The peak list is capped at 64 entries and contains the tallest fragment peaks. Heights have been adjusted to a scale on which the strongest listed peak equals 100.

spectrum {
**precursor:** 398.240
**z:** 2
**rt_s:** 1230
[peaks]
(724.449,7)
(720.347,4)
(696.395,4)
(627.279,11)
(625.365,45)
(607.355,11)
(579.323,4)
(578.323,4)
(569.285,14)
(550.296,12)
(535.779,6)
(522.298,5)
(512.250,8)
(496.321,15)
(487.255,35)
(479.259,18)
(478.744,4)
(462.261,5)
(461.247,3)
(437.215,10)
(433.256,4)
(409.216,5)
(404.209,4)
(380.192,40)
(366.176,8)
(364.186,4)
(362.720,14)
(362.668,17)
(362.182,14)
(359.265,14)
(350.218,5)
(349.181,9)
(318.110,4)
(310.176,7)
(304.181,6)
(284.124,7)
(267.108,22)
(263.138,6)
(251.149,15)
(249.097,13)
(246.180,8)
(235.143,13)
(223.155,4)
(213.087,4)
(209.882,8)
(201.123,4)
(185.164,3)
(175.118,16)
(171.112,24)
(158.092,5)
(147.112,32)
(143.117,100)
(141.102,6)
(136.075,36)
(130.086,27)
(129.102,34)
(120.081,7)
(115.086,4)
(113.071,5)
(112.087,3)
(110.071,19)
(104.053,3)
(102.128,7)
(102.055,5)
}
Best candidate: AVEHLVK - 99%
Modified residues: none; Theoretical neutral mass: 794.4650 Da; Matched intensity: 64%; Observed mass: 794.465 Da; Stretches of unproven order: none
Fragment annotation: {"imm(E)": 102.055, "imm(H)": 110.071, "y1-H2O": 129.102, "y1-NH3": 130.086, "a2": 143.117, "y1": 147.112, "b2": 171.112, "int. HL-CO": 223.155, "y2": 246.180, "int. EH-H2O": 249.097, "int. HL": 251.149, "int. EH": 267.108, "y5-H2O++": 304.181, "int. HLV": 350.218, "y3": 359.265, "int. EHL-H2O": 362.182, "y6++": 362.720, "int. VEH": 366.176, "int. EHL": 380.192, "a4": 409.216, "b4": 437.215, "int. VEHL": 479.259, "y4": 496.321, "a5": 522.298, "b5": 550.296, "y5-H2O": 607.355, "y5": 625.365}

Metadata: The protein sample was treated with trypsin for digestion. Note that the instrument was Q Exactive HF.